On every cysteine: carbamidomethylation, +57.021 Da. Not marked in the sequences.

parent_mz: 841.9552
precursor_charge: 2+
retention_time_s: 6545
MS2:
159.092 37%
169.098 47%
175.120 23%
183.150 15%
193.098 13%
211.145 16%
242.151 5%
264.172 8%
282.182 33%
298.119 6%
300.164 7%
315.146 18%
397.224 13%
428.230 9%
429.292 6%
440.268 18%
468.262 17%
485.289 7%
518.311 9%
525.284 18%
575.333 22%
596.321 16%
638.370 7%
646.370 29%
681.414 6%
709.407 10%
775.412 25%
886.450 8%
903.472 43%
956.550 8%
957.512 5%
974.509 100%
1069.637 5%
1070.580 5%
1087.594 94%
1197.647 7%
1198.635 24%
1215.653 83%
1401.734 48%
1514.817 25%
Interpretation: APLWQLAQEAGPFVR (prob. 0.99)
Modified residues: none
Molecular formula: C79H119N21O20
Share of listed intensity explained: 93%
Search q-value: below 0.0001
Protein: Transmembrane protein 256 homolog (101739214, A0A8R2AGS0)
Location: 43-57
Order not fixed by the main ion series: A1-P2, P12-V14
Fragment annotation: 159.092 is immonium W | 169.098 is b2 | 175.120 is y1 | 183.150 is PL-CO internal | 211.145 is PL internal | 242.151 is QL internal | 264.172 is b3-H2O | 282.182 is b3 | 315.146 is WQ internal | 397.224 is PLW internal | 428.230 is LWQ internal | 440.268 is a4 | 468.262 is b4 | 518.311 is y4 | 525.284 is PLWQ internal | 575.333 is y5 | 596.321 is b5 | 638.370 is PLWQL internal | 646.370 is y6 | 681.414 is a6 | 709.407 is b6 | 775.412 is y7 | 886.450 is y8-NH3 | 903.472 is y8 | 974.509 is y9 | 1087.594 is y10 | 1197.647 is y11-H2O | 1198.635 is y11-NH3 | 1215.653 is y11 | 1401.734 is y12 | 1514.817 is y13

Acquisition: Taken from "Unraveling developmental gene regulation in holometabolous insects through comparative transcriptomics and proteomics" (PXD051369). Species sampled: Bombyx mori. Recorded for this sample: material: whole animal; time: pupa, day 3 post-pupation; stage: pupa. The proteins were cleaved with trypsin. Fragmentation: HCD; instrument: Orbitrap Exploris 480.